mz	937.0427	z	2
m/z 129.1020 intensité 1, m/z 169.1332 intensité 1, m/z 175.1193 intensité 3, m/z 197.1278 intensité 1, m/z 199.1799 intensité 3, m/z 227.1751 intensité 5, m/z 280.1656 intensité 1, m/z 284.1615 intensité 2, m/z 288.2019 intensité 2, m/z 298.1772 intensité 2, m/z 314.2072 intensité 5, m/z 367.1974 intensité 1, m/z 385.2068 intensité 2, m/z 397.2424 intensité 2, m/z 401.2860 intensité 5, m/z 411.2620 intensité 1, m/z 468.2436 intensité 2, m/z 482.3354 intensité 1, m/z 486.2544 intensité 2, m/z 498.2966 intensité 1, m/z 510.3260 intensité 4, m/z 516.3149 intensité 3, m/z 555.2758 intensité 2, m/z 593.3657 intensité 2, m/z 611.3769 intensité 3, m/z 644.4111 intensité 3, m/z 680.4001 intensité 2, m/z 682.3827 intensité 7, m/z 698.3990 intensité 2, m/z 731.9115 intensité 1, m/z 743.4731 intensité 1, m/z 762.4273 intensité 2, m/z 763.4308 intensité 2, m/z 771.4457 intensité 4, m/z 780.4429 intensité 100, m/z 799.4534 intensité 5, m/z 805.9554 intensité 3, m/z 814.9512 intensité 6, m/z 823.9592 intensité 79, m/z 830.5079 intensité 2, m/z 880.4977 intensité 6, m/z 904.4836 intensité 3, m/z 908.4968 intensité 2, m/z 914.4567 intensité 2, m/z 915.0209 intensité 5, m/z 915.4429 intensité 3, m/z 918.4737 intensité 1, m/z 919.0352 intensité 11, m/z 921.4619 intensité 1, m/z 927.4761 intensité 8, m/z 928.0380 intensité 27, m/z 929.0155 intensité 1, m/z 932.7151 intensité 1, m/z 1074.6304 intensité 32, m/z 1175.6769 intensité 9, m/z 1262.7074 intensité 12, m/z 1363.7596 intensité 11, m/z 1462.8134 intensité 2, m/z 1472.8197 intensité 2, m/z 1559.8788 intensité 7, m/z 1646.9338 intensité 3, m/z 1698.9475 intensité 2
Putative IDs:
1. LLSPVTSTPFSVKDILR (confidence 99%)
Modifications: none; Bond coverage: 15 of 16; Residues whose order the peaks leave open: P9-F10
Peak assignments:
- 780.4429: y14++
- 823.9592: y15++
- 1074.6304: y9+
- 928.0380: parent-H2O++
- 1262.7074: y11+
- 1363.7596: y12+
- 1175.6769: y10+
- 682.3827: y12++
- 1559.8788: y14+
- 814.9512: y15-H2O++
- 880.4977: y16++
- 799.4534: b8+
- 401.2860: y3+
- 227.1751: b2+
- 314.2072: b3+
- 771.4457: y14-H2O++
- 510.3260: b5+
- 175.1193: y1+
- 611.3769: b6+
- 1646.9338: y15+
- 644.4111: y5+
- 199.1799: a2+
- 516.3149: y4+
- 1472.8197: b14+
- 298.1772: int(LSP)
- 698.3990: b7+
- 593.3657: b6-H2O+
- 1462.8134: y13+
- 830.5079: y7+
- 284.1615: int(SPV)
- 397.2424: int(LSPV)
- 1698.9475: b16+
- 385.2068: int(SPVT)
- 680.4001: b7-H2O+
- 486.2544: int(PVTST)
- 288.2019: y2+
- 280.1656: int(LSP-H2O)
- 498.2966: y4-H2O+
- 197.1278: int(PV)
- 482.3354: a5+
- 743.4731: y6+
- 169.1332: int(PV-CO)
- 731.9115: y13++
- 411.2620: b4+

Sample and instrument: Recorded for this sample: run type: standard. Fragmentation method: HCD. Origin: chemical peptide synthesis.